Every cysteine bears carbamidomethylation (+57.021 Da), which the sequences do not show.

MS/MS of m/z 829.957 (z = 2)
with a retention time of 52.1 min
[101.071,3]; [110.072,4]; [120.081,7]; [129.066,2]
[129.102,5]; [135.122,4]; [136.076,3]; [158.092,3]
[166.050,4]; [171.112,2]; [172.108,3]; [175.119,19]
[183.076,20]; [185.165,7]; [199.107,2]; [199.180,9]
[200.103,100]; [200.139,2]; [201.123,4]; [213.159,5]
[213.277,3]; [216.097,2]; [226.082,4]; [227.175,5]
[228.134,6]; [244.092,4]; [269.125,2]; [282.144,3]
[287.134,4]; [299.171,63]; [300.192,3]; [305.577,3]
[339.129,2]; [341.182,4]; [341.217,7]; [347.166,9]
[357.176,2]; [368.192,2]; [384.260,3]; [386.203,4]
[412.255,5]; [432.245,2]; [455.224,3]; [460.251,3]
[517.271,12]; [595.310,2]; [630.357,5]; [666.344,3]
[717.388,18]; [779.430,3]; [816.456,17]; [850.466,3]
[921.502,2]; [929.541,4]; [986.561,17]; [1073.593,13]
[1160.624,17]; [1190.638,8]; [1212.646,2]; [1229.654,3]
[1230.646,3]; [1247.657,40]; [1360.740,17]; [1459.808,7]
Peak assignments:
mz,ion
175.119,y1 +R
347.166,y3 +GD
460.251,y4 +I
517.271,y5 +G
630.357,y6 +L
717.388,y7 +S
816.456,y8 +V
929.541,y9 +I
986.561,y10 +G
1073.593,y11 +S
1160.624,y12 +S
1247.657,y13 +S
1360.740,y14 +I
1459.808,y15 +V
200.103,b2 +AQ
299.171,b3 +V
412.255,b4 +I
158.092,y1-17
1229.654,y13-18
183.076,b2-17
282.144,b3-17
172.108,a2
384.260,a4
171.112,GI internal
185.165,VI-28 internal
200.139,QV-28 internal
201.123,IS internal
213.159,VI internal
228.134,QV internal
300.192,VIS internal
341.217,QVI internal
101.071,Imm-Q
Leading candidate: AQVISSSGIVSLGIGDR - 0.99
PTMs: none
Formula: C70H123N21O25
Matched intensity: 80%
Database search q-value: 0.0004
From protein: Collagen alpha-3(VI) chain (Col6a3, E9PWQ3)
Specificity: one end was not made by the enzyme
Residues the ladder does not order: A1-Q2, G15-D16

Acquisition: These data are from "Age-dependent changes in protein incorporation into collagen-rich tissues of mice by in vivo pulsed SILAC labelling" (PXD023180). The sample was obtained from Mus musculus. Bone/cartilage: DTT/IAA, 4 M GuHCl, trypsin; plasma and cryomilled skin: urea/SDS extraction, methanol/chloroform precipitation, trypsin; C18 SPE. Nano-LC (50 cm EASY-Spray, 60 min gradient) on Orbitrap Fusion Lumos or Q Exactive HF. Experimental condition: treatment: pulsed SILAC heavy lysine diet. Digestion protease: trypsin. For these spectra the fragmentation method was HCD.